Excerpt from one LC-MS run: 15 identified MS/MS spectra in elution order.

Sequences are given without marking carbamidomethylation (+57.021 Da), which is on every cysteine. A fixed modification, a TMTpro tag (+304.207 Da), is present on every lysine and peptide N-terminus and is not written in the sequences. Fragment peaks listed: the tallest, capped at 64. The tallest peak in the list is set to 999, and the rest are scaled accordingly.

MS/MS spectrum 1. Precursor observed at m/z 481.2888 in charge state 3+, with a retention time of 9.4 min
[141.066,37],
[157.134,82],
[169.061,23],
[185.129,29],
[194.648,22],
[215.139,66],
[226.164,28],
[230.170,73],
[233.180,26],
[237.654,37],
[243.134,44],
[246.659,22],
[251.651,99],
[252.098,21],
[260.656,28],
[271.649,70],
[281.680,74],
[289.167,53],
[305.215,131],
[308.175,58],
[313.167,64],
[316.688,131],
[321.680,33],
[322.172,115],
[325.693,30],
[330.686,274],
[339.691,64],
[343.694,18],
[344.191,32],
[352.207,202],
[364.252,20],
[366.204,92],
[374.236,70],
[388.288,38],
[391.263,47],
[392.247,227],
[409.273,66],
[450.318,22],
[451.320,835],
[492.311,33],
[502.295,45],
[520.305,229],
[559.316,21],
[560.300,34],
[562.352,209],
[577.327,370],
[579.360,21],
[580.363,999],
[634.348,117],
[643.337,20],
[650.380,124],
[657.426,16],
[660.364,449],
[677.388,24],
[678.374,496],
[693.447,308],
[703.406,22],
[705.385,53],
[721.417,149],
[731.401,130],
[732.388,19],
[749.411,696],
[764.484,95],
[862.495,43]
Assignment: SQGTALEK (confidence 99%)
Mods: only the fixed ones | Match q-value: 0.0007
Peak assignments: 580.363 y2; 451.320 y1; 749.411 b5; 678.374 b4; 660.364 b4-H2O; 577.327 b3; 693.447 y3; 520.305 b2; 392.247 b1; 562.352 y2-H2O; 721.417 a5; 305.215 cleaved tag; 731.401 b5-H2O; 650.380 a4; 764.484 y4; 157.134 int(AL-CO); 281.680 y2-H2O++; 374.236 y4-NH3++; 215.139 int(LE-CO); 502.295 b2-H2O; 243.134 int(LE); 862.495 b6; 560.300 b3-NH3; 492.311 a2; 185.129 int(AL); 226.164 y1++; 559.316 b3-H2O; 364.252 a1; 732.388 b5-NH3

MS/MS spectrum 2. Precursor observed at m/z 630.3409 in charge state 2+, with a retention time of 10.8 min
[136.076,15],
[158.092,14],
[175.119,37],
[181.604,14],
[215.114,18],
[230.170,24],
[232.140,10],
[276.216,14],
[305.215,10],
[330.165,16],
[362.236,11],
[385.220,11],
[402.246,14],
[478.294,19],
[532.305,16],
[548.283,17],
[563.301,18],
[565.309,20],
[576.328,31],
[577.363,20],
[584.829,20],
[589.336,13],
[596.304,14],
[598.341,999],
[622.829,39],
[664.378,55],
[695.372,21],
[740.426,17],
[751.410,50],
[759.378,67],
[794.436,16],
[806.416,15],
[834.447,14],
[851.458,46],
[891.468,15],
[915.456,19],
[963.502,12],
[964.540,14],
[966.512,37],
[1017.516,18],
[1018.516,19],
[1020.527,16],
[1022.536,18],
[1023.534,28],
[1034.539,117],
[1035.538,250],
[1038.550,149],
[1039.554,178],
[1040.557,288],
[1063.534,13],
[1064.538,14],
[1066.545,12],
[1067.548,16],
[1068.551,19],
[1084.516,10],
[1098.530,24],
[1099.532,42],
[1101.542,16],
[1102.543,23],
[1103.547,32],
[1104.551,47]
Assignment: GM(ox)SVYGLGR (confidence 90%)
Mods: oxidation on M2 | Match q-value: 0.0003
Peak assignments: 598.341 precursor-CH4SO++; 664.378 y6; 751.410 y7; 851.458 b6-CH4SO; 175.119 y1; 695.372 b4; 565.309 y5; 1068.551 b8-H2O isotope; 915.456 b6; 215.114 y2-NH3; 548.283 y5-NH3; 532.305 b3-CH4SO; 794.436 b5-CH4SO; 1067.548 b8-H2O; 136.076 imm. Y; 158.092 y1-NH3; 402.246 y4; 834.447 y8-CH4SO; 964.540 b7-CH4SO; 596.304 b3; 362.236 b1; 385.220 y4-NH3; 305.215 cleaved tag; 232.140 y2

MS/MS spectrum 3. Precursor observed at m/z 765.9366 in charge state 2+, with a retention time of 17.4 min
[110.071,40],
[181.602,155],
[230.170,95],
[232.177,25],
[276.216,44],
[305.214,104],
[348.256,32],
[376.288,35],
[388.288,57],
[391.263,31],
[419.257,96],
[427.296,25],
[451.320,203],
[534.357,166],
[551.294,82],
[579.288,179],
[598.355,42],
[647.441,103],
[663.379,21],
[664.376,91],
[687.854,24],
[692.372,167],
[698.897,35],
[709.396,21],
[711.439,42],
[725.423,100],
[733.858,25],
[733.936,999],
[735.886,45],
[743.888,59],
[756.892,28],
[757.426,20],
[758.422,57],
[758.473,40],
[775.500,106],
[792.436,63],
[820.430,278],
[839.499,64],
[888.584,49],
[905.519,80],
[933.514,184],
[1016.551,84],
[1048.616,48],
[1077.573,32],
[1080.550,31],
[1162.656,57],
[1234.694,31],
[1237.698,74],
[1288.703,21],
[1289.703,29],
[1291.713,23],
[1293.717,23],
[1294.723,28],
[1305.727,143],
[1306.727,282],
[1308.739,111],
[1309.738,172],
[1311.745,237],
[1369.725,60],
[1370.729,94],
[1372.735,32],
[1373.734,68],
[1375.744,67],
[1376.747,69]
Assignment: NCIQLM(ox)K (confidence 99%)
Mods: oxidation on M6 | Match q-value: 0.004
Peak assignments: 733.936 precursor-CH4SO++; 820.430 b4; 451.320 y1; 933.514 b5; 579.288 b2; 692.372 b3; 534.357 y2-CH4SO; 775.500 y4-CH4SO; 305.214 cleaved tag; 647.441 y3-CH4SO; 419.257 b1; 664.376 a3; 1016.551 b6-CH4SO; 551.294 a2; 905.519 a5; 839.499 y4; 792.436 a4; 888.584 y5-CH4SO; 1048.616 y6-CH4SO; 711.439 y3; 598.355 y2; 1080.550 b6; 391.263 a1; 757.426 precursor-NH3++

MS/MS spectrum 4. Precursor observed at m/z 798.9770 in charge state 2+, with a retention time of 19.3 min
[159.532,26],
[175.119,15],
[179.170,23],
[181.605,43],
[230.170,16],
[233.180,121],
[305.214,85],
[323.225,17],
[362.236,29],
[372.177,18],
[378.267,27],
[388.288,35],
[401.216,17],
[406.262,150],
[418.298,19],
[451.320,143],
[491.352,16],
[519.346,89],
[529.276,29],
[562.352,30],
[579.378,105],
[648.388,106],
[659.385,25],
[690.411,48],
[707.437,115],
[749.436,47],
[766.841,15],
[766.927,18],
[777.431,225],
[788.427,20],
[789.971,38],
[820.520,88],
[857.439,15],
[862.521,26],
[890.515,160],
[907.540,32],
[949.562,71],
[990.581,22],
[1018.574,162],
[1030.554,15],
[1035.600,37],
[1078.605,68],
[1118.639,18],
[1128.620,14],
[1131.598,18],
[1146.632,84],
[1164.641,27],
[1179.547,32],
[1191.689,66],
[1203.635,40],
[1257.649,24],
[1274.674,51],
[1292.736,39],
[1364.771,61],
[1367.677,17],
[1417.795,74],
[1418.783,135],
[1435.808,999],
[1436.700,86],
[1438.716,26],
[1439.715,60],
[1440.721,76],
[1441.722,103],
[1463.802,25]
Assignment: TIEELQQK (confidence 99%)
Mods: only the fixed ones | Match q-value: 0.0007
Peak assignments: 777.431 b4; 1018.574 b6; 890.515 b5; 406.262 b1; 451.320 y1; 707.437 y3; 648.388 b3; 579.378 y2; 519.346 b2; 820.520 y4; 305.214 cleaved tag; 1146.632 b7; 949.562 y5; 1078.605 y6; 1191.689 y7; 690.411 y3-NH3; 749.436 a4; 789.971 precursor-H2O++; 562.352 y2-NH3; 378.267 a1; 862.521 a5; 990.581 a6; 1118.639 a7; 372.177 int(IEE); 491.352 a2; 1128.620 b7-H2O

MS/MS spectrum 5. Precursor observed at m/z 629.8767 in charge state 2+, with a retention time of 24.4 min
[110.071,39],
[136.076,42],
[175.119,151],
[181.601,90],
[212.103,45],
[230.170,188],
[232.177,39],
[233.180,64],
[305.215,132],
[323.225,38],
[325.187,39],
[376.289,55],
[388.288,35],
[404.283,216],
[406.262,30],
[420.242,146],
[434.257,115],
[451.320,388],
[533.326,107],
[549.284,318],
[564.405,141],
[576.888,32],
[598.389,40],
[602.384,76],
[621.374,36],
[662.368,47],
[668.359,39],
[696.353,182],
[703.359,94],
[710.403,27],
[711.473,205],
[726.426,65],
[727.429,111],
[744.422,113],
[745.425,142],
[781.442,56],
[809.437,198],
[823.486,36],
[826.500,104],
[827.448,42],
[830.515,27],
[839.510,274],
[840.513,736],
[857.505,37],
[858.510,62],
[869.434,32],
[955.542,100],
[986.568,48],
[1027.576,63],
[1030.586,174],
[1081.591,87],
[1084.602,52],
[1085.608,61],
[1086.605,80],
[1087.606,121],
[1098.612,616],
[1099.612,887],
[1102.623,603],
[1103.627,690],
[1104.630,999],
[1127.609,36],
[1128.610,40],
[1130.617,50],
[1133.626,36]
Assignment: DLPNIQVR (confidence 90%)
Mods: only the fixed ones | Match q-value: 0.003
Peak assignments: 839.510 y7; 175.119 y1; 420.242 b1; 305.215 cleaved tag; 744.422 b4; 533.326 b2; 602.384 a3; 726.426 y6; 857.505 b5

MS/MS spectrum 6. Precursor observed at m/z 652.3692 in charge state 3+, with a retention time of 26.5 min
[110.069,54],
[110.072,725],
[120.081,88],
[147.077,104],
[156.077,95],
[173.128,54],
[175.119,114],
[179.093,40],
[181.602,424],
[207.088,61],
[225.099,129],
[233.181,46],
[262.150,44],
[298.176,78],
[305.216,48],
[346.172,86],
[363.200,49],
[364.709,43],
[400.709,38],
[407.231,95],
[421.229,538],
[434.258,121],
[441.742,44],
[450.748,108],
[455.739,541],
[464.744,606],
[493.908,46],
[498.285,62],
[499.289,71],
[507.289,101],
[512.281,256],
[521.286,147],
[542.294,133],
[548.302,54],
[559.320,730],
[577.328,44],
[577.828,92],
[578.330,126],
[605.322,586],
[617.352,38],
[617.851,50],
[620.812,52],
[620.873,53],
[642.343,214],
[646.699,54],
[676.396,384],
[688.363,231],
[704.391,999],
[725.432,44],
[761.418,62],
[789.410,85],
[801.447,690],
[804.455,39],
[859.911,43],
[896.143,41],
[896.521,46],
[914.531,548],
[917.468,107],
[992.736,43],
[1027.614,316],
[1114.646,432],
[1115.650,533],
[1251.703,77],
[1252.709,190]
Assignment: ENGVHSLIIEPVTSR (confidence 99%)
Mods: only the fixed ones | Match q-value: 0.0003
Peak assignments: 704.391 b4; 559.320 y5; 110.072 imm. H; 801.447 y7; 464.744 b6++; 605.322 b3; 914.531 y8; 455.739 b6-H2O++; 421.229 b5++; 1115.650 y10 isotope; 1114.646 y10; 676.396 a4; 1027.614 y9; 512.281 b7-H2O++; 688.363 y6; 521.286 b7++; 542.294 y5-NH3; 225.099 int(HS); 578.330 b8++ isotope; 434.258 b1; 175.119 y1; 577.828 b8++; 346.172 y3-NH3; 298.176 int(PVT); 1251.703 y11; 761.418 y14++; 207.088 int(HS-H2O); 548.302 b2; 646.699 precursor-NH3+++; 617.851 y11-H2O++ isotope; 363.200 y3; 305.216 cleaved tag; 896.521 y8-H2O; 577.328 a3; 262.150 y2; 617.352 y11-H2O++

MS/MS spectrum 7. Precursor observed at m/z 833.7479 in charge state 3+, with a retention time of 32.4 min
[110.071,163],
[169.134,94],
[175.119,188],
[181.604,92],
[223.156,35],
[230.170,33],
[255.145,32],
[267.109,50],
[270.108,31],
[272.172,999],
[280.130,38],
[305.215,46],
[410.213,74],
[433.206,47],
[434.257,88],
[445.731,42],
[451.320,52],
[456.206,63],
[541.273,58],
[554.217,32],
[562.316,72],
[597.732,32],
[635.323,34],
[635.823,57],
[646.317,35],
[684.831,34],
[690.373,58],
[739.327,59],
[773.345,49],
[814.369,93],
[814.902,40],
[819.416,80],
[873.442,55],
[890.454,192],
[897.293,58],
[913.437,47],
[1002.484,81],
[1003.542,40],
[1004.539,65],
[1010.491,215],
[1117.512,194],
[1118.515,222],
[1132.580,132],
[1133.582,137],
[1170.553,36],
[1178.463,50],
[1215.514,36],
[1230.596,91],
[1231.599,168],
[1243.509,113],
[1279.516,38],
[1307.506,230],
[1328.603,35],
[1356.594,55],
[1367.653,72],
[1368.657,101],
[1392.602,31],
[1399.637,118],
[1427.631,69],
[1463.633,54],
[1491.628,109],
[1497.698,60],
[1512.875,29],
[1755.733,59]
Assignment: EQQEAIEHIDEVQNEIDR (confidence 99%)
Mods: only the fixed ones | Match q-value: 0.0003
Peak assignments: 1118.515 y9 isotope; 1117.512 y9; 890.454 b5; 175.119 y1; 110.071 imm. H; 1133.582 b7 isotope; 1132.580 b7; 1368.657 y11 isotope; 1230.596 y10; 434.257 b1; 1002.484 y8; 819.416 b4; 1367.653 y11; 562.316 b2; 690.373 b3; 873.442 y7; 305.215 cleaved tag; 1003.542 b6; 646.317 y5; 635.323 b8++

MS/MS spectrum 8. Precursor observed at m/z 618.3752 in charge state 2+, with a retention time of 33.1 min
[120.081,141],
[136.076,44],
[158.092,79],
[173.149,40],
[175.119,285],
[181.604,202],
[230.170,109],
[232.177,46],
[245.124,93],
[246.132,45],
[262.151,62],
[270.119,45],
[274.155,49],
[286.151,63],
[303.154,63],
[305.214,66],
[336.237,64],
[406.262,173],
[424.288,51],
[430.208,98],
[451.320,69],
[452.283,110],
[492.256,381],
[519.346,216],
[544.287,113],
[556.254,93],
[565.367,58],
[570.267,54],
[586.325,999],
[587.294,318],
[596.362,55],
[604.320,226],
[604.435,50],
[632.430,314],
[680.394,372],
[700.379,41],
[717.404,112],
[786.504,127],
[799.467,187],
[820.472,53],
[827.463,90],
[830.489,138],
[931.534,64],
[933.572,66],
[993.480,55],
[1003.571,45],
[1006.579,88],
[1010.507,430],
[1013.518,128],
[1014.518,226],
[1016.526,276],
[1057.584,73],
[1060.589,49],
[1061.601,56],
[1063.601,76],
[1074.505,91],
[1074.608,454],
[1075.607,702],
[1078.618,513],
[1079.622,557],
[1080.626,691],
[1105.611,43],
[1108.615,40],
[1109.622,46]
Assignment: TILPGFQR (confidence 99%)
Mods: only the fixed ones | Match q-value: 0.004
Peak assignments: 587.294 y5-NH3; 632.430 b3; 175.119 y1; 604.320 y5; 519.346 b2; 406.262 b1; 120.081 imm. F; 830.489 y7; 786.504 b5; 717.404 y6; 430.208 int(PGFQ); 158.092 y1-NH3; 933.572 b6; 305.214 cleaved tag; 286.151 y2-NH3; 604.435 a3; 700.379 y6-NH3

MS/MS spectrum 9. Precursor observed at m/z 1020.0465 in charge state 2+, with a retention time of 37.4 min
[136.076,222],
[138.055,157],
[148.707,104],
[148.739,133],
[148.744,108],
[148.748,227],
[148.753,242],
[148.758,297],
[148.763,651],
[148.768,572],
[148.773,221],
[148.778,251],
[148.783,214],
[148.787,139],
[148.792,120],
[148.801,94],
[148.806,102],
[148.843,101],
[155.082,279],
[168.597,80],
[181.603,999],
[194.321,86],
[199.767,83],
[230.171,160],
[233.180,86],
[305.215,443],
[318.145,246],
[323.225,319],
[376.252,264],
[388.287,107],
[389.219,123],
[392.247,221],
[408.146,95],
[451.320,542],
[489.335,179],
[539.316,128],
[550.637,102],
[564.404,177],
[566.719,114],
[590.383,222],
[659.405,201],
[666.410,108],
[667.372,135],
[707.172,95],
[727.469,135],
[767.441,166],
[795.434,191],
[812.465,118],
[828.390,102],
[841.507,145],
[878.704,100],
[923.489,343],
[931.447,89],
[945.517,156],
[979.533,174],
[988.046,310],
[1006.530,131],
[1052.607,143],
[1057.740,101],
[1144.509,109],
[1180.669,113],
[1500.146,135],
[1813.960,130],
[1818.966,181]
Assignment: SFQQQM(ox)QNYLK (confidence 99%)
Mods: oxidation on M6 | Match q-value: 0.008
Peak assignments: 451.320 y1; 305.215 cleaved tag; 923.489 b5; 988.046 precursor-CH4SO++; 136.076 imm. Y; 392.247 b1; 795.434 b4; 564.404 y2; 767.441 a4; 841.507 y4; 1052.607 y6-CH4SO; 727.469 y3; 667.372 b3; 1006.530 b6-CH4SO; 539.316 b2; 1180.669 y7-CH4SO

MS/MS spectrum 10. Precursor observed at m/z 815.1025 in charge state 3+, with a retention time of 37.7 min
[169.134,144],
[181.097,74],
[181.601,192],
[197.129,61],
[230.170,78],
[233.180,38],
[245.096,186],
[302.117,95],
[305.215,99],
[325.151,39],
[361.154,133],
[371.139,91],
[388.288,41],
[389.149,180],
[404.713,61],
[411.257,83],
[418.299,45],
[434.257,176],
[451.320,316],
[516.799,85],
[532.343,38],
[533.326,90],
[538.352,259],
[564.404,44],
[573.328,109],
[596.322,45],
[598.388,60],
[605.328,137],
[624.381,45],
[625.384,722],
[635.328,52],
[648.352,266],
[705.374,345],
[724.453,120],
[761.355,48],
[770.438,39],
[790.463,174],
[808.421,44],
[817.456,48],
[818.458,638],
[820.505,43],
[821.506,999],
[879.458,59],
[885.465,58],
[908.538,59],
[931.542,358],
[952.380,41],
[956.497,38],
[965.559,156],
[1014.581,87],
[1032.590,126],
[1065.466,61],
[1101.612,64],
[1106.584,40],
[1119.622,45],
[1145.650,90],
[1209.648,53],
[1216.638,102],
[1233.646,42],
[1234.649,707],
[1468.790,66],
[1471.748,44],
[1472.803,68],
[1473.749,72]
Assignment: EVDGLLTSDPM(ox)GSPVSSK (confidence 99%)
Mods: oxidation on M11 | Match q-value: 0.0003
Peak assignments: 821.506 y5; 625.384 y3; 1234.649 b9; 818.458 b5; 931.542 b6; 705.374 b4; 451.320 y1; 648.352 b3; 538.352 y2; 245.096 int(PM(ox)); 389.149 int(PM(ox)GS); 434.257 b1; 790.463 a5; 965.559 y7; 169.134 int(PV-CO); 605.328 y9++; 1032.590 b7; 724.453 y4; 573.328 y9-CH4SO++; 1216.638 b9-H2O; 305.215 cleaved tag; 302.117 int(PM(ox)G); 533.326 b2; 1145.650 y9-CH4SO; 1014.581 b7-H2O; 411.257 y5++; 1101.612 b8-H2O; 197.129 int(PV); 908.538 y6; 1209.648 y9; 596.322 y9-H2O++; 1119.622 b8

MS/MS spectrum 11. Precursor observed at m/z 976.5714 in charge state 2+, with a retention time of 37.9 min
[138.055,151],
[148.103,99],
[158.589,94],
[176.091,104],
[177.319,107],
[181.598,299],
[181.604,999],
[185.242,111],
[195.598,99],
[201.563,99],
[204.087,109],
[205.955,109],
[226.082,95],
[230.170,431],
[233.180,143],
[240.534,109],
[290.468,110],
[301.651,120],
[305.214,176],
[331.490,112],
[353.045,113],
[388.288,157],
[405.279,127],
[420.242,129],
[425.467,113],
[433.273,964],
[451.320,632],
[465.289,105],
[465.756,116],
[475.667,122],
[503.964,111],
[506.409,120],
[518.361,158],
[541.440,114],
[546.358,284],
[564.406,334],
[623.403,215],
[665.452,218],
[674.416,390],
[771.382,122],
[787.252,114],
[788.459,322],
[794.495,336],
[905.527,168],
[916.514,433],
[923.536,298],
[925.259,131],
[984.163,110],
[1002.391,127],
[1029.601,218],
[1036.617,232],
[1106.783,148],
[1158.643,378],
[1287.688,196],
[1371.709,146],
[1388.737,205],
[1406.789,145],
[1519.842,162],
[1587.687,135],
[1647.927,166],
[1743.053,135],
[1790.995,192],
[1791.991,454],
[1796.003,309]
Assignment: QIQNQLEETLK (confidence 99%)
Mods: only the fixed ones | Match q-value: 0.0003
Peak assignments: 433.273 b1; 451.320 y1; 916.514 b5; 674.416 b3; 1158.643 b7; 794.495 y4; 564.406 y2; 788.459 b4; 923.536 y5; 546.358 b2; 1036.617 y6; 665.452 y3; 1029.601 b6; 1388.737 b9; 1287.688 b8; 305.214 cleaved tag; 905.527 y5-H2O; 518.361 a2; 1371.709 b9-NH3; 1406.789 y9; 405.279 a1

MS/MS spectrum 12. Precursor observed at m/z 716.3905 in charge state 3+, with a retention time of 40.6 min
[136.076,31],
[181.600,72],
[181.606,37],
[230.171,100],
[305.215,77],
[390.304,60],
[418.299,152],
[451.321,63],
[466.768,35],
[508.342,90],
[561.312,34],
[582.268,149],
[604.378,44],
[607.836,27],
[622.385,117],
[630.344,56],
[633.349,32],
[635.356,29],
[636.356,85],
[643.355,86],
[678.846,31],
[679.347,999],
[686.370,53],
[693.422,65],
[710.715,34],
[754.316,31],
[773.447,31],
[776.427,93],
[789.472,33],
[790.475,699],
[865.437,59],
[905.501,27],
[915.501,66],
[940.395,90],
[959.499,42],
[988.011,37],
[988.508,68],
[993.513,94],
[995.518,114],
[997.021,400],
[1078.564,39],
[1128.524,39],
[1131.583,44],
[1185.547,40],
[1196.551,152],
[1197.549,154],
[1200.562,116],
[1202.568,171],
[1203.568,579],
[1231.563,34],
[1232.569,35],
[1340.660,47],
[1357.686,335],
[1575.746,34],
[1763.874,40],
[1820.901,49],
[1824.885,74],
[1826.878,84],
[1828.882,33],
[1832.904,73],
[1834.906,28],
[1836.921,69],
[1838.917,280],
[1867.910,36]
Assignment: LWGDRYFDPANGK (confidence 99%)
Mods: only the fixed ones | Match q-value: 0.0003
Peak assignments: 679.347 b8++; 790.475 y5; 1357.686 b8; 418.299 b1; 582.268 int(DRYF); 622.385 y3; 776.427 b4; 508.342 y2; 305.215 cleaved tag; 915.501 b5-NH3; 693.422 y4; 451.321 y1; 390.304 a1; 865.437 y12++; 686.370 y9++; 1340.660 b8-NH3; 604.378 b2; 1078.564 b6-NH3; 466.768 b5++; 710.715 precursor-NH3+++; 136.076 imm. Y; 773.447 y5-NH3; 905.501 y6

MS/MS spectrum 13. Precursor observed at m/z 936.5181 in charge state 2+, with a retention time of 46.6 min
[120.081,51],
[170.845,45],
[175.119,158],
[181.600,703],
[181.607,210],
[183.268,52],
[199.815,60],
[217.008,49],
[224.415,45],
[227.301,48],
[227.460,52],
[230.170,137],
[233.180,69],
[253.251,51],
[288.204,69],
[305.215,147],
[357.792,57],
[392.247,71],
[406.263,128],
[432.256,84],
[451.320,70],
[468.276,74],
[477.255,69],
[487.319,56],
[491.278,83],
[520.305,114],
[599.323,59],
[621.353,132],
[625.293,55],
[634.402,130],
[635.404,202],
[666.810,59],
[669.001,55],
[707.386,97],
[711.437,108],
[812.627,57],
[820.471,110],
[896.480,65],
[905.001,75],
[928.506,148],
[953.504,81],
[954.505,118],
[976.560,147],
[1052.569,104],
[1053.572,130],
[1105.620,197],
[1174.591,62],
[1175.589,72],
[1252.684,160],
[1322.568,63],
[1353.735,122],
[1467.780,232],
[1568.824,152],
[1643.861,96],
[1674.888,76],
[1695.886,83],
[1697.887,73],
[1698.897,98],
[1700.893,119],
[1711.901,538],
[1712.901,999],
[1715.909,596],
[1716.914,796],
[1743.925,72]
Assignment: TNTFQGVIFQGSIR (confidence 99%)
Mods: only the fixed ones | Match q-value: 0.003
Peak assignments: 175.119 y1; 976.560 y9; 305.215 cleaved tag; 621.353 b3; 1053.572 b7 isotope; 406.263 b1; 520.305 b2; 820.471 y7; 1052.569 b7; 707.386 y6; 432.256 y4; 953.504 b6; 288.204 y2; 896.480 b5; 120.081 imm. F

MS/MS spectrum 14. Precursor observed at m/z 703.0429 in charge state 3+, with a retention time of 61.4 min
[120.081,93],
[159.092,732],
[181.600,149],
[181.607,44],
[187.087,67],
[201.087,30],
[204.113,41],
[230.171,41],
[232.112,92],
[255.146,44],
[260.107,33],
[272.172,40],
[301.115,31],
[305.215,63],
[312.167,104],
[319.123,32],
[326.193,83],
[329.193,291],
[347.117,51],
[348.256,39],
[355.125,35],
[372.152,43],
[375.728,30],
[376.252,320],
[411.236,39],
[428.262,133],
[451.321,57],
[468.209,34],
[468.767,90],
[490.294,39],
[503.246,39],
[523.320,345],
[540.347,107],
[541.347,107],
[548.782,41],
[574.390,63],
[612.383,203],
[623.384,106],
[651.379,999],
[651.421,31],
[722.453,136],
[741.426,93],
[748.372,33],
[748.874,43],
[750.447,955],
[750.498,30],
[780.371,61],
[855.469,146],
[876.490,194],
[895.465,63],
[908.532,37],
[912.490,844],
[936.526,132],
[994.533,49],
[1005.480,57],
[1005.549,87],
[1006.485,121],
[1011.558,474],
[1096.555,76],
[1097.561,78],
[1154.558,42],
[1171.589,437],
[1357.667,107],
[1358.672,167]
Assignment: AFQVWCVGNEALVGPR (confidence 99%)
Mods: only the fixed ones | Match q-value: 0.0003
Peak assignments: 651.379 b3; 750.447 b4; 912.490 y9; 159.092 imm. W; 1011.558 y10; 1171.589 y11; 523.320 b2; 376.252 b1; 329.193 y3; 612.383 y6; 1358.672 y12 isotope; 855.469 y8; 722.453 a4; 428.262 y4; 936.526 b5; 541.347 y5; 1357.667 y12; 623.384 a3; 312.167 y3-NH3; 741.426 y7; 120.081 imm. F; 232.112 int(CV-CO); 1097.561 b6 isotope; 1096.555 b6; 305.215 cleaved tag; 895.465 y9-NH3; 347.117 int(WC); 994.533 y10-NH3; 255.146 y2-NH3; 372.152 int(GNEA); 1154.558 y11-NH3; 272.172 y2; 411.236 y4-NH3; 348.256 a1; 908.532 a5; 260.107 int(CV); 319.123 int(WC-CO); 301.115 int(GNE); 201.087 int(EA)

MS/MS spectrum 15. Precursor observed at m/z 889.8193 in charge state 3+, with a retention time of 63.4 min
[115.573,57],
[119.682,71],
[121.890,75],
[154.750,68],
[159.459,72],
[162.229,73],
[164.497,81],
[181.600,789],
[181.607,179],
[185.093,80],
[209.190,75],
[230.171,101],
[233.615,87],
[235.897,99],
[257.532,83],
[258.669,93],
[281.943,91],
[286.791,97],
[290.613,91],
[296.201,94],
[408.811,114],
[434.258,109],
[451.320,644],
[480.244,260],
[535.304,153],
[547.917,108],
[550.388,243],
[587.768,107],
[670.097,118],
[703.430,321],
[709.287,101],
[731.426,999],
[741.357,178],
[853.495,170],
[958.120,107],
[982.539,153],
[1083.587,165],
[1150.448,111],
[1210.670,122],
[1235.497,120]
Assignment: ETPVPPGLDFNLTESDTVK (confidence 99%)
Mods: only the fixed ones | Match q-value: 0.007
Peak assignments: 731.426 b4; 451.320 y1; 703.430 a4; 480.244 int(PPGLD); 550.388 y2; 853.495 y5; 1083.587 y7; 535.304 b2; 1210.670 b9; 434.258 b1

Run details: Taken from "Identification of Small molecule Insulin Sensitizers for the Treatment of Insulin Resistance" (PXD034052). Organism(s): Mus musculus. Digestion protease: trypsin. Spectra were acquired by HCD fragmentation; the instrument was Orbitrap Eclipse.